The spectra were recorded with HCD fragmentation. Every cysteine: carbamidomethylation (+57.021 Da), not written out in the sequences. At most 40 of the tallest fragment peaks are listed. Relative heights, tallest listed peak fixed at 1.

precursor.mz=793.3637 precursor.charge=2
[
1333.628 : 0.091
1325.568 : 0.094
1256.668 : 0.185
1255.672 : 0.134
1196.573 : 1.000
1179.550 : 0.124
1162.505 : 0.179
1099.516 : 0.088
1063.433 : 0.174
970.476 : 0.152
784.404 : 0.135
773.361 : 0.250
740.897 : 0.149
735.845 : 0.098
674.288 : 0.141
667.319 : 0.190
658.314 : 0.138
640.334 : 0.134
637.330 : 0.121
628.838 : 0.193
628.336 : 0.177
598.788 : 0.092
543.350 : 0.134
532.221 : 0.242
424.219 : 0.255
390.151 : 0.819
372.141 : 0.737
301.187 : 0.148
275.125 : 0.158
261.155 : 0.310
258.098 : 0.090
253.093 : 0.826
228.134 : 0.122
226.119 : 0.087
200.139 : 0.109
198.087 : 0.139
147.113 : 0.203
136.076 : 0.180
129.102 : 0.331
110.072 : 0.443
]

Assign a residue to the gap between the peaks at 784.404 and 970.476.
The spacing of 186.072 matches tryptophan (W), whose residue mass is 186.079.

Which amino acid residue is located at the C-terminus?
It is lysine (K).

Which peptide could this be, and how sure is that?
DHHPEWFNVYNK (prob. 99%)

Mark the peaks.
- 147.113: y1 +K
- 261.155: y2 +N
- 424.219: y3 +Y
- 637.330: y5 +NV
- 784.404: y6 +F
- 970.476: y7 +W
- 1099.516: y8 +E
- 1196.573: y9 +P
- 598.788: y9++
- 1333.628: y10 +H
- 667.319: y10++
- 735.845: y11++ +H
- 253.093: b2 +DH
- 390.151: b3 +H
- 1063.433: b8
- 532.221: b8++
- 1162.505: b9 +V
- 1325.568: b10 +Y
- 129.102: y1-H2O
- 1179.550: y9-NH3
- 658.314: y10-H2O++
- 372.141: b3-H2O
- 275.125: int HH
- 674.288: int PEWFN
- 773.361: int PEWFNV
- 110.072: imm. H
- 136.076: imm. Y

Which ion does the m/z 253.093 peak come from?
You are looking at b2 at m/z 253.093, which corresponds to the first 2 residues (DH), charge 1+.

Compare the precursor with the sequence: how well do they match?
The theoretical value, m/z 793.3628, yields a relative error of +1.2 ppm.

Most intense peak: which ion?
m/z 1196.573 corresponds to y9, i.e. the last 9 residues (PEWFNVYNK), charge 1+.

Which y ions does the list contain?
y1, y2, y3, y5, y6, y7, y8, y9, y10 and y11.